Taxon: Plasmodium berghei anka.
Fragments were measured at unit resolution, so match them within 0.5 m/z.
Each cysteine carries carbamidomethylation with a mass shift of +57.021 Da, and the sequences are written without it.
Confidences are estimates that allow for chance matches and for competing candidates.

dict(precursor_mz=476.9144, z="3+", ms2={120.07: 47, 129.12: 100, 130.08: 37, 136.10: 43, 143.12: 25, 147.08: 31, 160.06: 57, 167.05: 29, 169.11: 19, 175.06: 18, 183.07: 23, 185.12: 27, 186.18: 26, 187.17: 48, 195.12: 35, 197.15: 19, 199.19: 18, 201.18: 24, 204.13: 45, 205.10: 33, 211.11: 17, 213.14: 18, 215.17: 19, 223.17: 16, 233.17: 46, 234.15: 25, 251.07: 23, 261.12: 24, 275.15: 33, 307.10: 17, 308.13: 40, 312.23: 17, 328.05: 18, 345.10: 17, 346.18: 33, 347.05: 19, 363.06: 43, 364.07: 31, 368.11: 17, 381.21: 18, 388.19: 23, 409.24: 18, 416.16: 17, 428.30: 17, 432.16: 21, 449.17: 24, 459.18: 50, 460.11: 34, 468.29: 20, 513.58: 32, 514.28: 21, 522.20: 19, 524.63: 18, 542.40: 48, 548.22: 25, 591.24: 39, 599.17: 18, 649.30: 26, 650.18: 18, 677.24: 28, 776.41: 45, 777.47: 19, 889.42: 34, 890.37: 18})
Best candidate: MTIGHLVECLAGK, almost certain
PTMs: only the fixed ones | Chemical formula: C61H105N17O18S2 | Monoisotopic mass: 1427.7265 Da | Share of listed intensity explained: 34% | Cleavages seen: 12 of 12 | Precursor neutral mass: 1427.721 Da | Residues whose order the peaks leave open: none
Identified fragments: 129.12 -> y(1)-H2O; 147.08 -> y(1); 204.13 -> y(2); 215.17 -> b(2)-H2O; 233.17 -> b(2); 275.15 -> y(3); 346.18 -> b(3); 388.19 -> y(4); 513.58 -> y(9)²⁺; 522.20 -> b(5)-H2O; 542.40 -> y(10)²⁺; 548.22 -> y(5); 649.30 -> y(12)²⁺; 677.24 -> y(6); 776.41 -> y(7); 777.47 -> y(7) iso1; 889.42 -> y(8); 890.37 -> y(8) iso1